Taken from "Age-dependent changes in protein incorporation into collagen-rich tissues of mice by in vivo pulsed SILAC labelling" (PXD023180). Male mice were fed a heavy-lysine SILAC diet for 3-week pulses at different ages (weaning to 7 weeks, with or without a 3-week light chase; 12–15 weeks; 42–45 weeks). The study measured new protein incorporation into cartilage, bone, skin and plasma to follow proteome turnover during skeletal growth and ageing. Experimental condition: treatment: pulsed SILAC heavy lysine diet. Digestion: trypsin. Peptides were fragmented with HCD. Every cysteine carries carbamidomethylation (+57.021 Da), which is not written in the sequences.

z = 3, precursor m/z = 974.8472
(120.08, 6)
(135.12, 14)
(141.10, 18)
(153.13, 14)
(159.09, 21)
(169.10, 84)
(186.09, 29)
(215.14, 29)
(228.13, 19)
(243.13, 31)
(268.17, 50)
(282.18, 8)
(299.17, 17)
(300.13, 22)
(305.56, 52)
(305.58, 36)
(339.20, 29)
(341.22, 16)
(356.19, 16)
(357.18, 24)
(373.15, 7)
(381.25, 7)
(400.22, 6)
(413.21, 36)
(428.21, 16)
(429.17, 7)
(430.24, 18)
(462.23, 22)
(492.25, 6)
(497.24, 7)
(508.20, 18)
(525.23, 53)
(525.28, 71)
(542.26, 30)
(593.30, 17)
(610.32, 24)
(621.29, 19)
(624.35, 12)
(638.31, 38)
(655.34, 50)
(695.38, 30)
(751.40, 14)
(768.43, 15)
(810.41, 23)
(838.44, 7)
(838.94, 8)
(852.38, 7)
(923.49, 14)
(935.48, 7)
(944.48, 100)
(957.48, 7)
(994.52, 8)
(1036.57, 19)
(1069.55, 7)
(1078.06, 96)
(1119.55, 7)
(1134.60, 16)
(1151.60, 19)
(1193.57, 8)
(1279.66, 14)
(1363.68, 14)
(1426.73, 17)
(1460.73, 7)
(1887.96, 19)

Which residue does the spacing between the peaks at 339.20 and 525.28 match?
The distance between the peaks is 186.08, which fits the residue mass of tryptophan (W), 186.08.

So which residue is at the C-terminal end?
Residue: lysine (K).

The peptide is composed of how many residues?
Peptide length = 26 residues.

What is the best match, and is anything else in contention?
IENANLIPAVPDDK(+6)FQDLLDAVWADK(+6)
How sure: near certain
Other possibilities: n/a

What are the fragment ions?
153.13 is y1 | 339.20 is y3 | 525.28 is y4 | 624.35 is y5 | 695.38 is y6 | 810.41 is y7 | 923.49 is y8 | 1036.57 is y9 | 1151.60 is y10 | 1279.66 is y11 | 1426.73 is y12 | 838.44 is y14²⁺ | 1887.96 is y16 | 944.48 is y16²⁺ | 1078.06 is y19²⁺ | 1134.60 is y20²⁺ | 243.13 is b2 | 357.18 is b3 | 428.21 is b4 | 542.26 is b5 | 655.34 is b6 | 768.43 is b7 | 135.12 is y1-H2O | 1069.55 is y19-NH3²⁺ | 525.23 is b5-NH3 | 638.31 is b6-NH3 | 751.40 is b7-NH3 | 935.48 is b17-NH3²⁺ | 215.14 is a2 | 400.22 is a4 | 141.10 is internal-PA-CO | 169.10 is internal-PA | 186.09 is internal-NA | 228.13 is internal-NL | 268.17 is internal-PAV | 282.18 is internal-IPA | 299.17 is internal-ANL | 300.13 is internal-NAN | 341.22 is internal-NLI | 373.15 is internal-WAD | 381.25 is internal-IPAV | 413.21 is internal-NANL | 429.17 is internal-ENAN | 462.23 is internal-PDDK(+6) | 120.08 is immonium F | 159.09 is immonium W | 838.94 is y14²⁺ 13C

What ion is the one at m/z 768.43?
You are looking at b7 at m/z 768.43, which corresponds to the first 7 residues (IENANLI), charge 1+.

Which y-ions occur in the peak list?
y1, y3, y4, y5, y6, y7, y8, y9, y10, y11, y12, y14, y16, y19 and y20.

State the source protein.
Thrombospondin-1 (Thbs1, P35441), residues 61 to 86.